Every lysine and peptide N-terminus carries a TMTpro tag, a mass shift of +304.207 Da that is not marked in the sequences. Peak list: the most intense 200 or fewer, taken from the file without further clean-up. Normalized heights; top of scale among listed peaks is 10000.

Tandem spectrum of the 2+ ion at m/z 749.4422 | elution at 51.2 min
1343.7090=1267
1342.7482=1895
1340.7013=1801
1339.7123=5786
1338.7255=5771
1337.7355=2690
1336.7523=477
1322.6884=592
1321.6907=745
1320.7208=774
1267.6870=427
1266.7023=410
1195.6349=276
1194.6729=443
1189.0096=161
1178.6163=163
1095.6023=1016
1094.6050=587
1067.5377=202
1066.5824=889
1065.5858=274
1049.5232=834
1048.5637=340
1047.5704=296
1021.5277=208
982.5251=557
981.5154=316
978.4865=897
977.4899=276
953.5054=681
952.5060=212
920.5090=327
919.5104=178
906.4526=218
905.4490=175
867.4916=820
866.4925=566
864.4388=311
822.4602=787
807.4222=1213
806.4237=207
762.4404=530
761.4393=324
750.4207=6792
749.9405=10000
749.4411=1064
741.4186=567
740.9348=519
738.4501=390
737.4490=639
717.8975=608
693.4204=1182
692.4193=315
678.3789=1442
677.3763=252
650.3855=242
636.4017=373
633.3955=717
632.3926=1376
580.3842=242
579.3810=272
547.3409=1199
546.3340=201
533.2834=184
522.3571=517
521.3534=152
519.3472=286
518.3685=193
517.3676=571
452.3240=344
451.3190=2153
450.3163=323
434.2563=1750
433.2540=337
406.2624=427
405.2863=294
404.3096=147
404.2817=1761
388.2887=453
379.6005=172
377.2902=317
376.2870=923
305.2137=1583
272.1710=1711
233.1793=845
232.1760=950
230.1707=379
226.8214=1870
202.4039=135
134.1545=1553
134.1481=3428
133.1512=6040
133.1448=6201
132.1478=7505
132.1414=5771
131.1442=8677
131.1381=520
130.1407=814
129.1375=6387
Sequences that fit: {"VLDEGTQK": 0.99}
Mods: only the fixed ones
Elemental formula: C53[13C]14H114N12[15N]4O21
Theoretical neutral mass: 1496.8696 Da
Error: +0.2 ppm
Share of listed intensity explained: 48%
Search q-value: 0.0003
Measured neutral mass: 1496.870 Da
Explained peaks: 131.14 [reporter]; 132.15 [reporter]; 129.14 [reporter]; 133.14 [reporter]; 133.15 [reporter]; 132.14 [reporter]; 134.15 [reporter]; 451.32 [y1]; 404.28 [b1]; 305.21 [cleaved tag]; 134.15 [reporter]; 632.39 [b3]; 749.44 [p^2]; 376.29 [a1]; 130.14 [reporter]; 633.40 [b3 M+1]; 737.45 [y4]; 1094.61 [y7]; 517.37 [b2]; 866.49 [y5]; 131.14 [reporter]; 740.93 [p-17^2]; 738.45 [y4 M+1]; 452.32 [y1 M+1]; 761.44 [b4]; 377.29 [a1 M+1]; 981.52 [y6]; 1047.57 [b7]; 405.29 [b1 M+1]; 579.38 [y2]; 518.37 [b2 M+1]; 919.51 [b6]
Probably mixed in: ELMEGNAK [z=2] - 522.36 [y2]; 547.34 [b2]; 636.40 [y3]; 678.38 [b3]; 693.42 [y4]; 807.42 [b4]; 822.46 [y5]; 953.51 [y6]; 978.49 [b6]; 1049.52 [b7]

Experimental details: Cleaved with trypsin. Instrument | Orbitrap Fusion Lumos.